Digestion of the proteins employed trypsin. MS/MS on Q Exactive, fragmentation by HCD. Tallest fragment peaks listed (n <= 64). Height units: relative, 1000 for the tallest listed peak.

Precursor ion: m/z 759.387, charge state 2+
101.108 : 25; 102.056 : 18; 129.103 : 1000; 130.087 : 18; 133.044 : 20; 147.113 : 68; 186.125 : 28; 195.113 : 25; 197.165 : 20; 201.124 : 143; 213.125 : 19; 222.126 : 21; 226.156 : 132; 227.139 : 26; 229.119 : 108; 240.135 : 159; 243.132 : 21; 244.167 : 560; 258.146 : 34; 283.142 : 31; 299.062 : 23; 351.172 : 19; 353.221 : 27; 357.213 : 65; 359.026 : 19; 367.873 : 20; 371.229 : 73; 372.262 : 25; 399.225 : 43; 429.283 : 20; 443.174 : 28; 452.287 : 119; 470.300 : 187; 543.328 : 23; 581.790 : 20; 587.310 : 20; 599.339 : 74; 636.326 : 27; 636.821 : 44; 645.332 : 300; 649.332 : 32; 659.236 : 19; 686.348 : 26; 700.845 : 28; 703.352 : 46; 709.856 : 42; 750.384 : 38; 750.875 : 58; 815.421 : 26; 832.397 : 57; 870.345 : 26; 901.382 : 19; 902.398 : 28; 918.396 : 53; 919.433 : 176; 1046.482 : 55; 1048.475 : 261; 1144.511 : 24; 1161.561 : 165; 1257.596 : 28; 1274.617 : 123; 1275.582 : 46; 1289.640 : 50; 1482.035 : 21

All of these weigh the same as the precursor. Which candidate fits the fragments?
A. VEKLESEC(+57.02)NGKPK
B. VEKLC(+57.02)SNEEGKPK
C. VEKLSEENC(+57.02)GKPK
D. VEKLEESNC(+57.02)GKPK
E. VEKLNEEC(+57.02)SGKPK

A, sequence VEKLESEC(+57.02)NGKPK. Matched b and y fragment ions: 19 for A, 13 for B, 16 for C, 17 for D and 13 for E.

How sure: almost certain
Annotation: 101.108 = immonium K | 102.056 = immonium E | 129.103 = y1-H2O | 130.087 = y1-NH3 | 133.044 = immonium C(cam) | 147.113 = y1 | 186.125 = GK internal | 201.124 = a2 | 226.156 = y2-H2O | 227.139 = y2-NH3 | 229.119 = b2 | 240.135 = EK-H2O internal | 244.167 = y2 | 258.146 = EK internal | 353.221 = EKL-H2O internal | 357.213 = b3 | 371.229 = EKL internal | 372.262 = y3 | 429.283 = y4 | 452.287 = b4-H2O | 470.300 = b4 | 543.328 = y5 | 599.339 = b5 | 636.326 = y11-H2O^2+ | 636.821 = y11-NH3^2+ | 645.332 = y11^2+ | 700.845 = y12-H2O^2+ | 703.352 = y6 | 709.856 = y12^2+ | 750.384 = precursor-H2O^2+ | 750.875 = precursor-NH3^2+ | 815.421 = b7 | 832.397 = y7 | 902.398 = y8-NH3 | 919.433 = y8 | 1048.475 = y9 | 1161.561 = y10 | 1257.596 = b11-NH3 | 1274.617 = b11 | 1289.640 = y11